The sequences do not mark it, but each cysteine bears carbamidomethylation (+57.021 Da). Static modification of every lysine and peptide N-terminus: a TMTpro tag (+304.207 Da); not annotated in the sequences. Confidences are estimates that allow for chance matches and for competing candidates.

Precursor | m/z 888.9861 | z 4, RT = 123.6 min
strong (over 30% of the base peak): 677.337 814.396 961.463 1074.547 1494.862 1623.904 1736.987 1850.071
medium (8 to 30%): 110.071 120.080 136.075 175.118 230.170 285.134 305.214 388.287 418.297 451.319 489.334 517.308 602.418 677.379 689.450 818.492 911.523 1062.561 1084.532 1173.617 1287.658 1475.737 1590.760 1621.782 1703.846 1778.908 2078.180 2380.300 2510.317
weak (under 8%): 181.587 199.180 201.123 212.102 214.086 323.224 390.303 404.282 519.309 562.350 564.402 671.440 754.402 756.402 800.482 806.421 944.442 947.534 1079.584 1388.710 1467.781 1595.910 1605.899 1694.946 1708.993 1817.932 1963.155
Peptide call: LALSEEDKEIIIDSTNVIFHCAATVR (almost certain, 99%)
PTMs: only the fixed ones
Theoretical neutral mass: 3551.9155 Da
Share of listed intensity explained: 81%
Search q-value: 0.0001
Source protein: Fatty acyl-CoA reductase 1 (Far1, Q922J9)
Position in protein: 91-116
Measured neutral mass: 3551.915 Da
Stretches of unproven order: A22-V25
Ion assignments: 110.071 imm H, 120.080 imm F, 175.118 y1, 201.123 LS internal, 285.134 FH internal, 305.214 whole tag, 390.303 a1, 418.297 b1, 489.334 b2, 517.308 y5, 562.350 KE internal, 602.418 b3, 671.440 b4-H2O, 677.337 y6, 677.379 EDK internal, 689.450 b4, 800.482 b5-H2O, 806.421 EEDK internal, 814.396 y7, 818.492 b5, 944.442 y8-NH3, 947.534 b6, 961.463 y8, 1062.561 b7, 1074.547 y9, 1173.617 y10, 1287.658 y11, 1388.710 y12, 1475.737 y13, 1494.862 b8, 1590.760 y14, 1595.910 a9, 1605.899 b9-H2O, 1623.904 b9, 1703.846 y15, 1708.993 a10, 1736.987 b10, 1850.071 b11, 1963.155 b12, 2078.180 b13, 2380.300 b16

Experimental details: Biological source: Mus musculus. The sample: material: chondrocytes; extract: total protein (unenriched); fraction: 10. Proteolytic enzyme: trypsin. Instrument used: Orbitrap Fusion Lumos.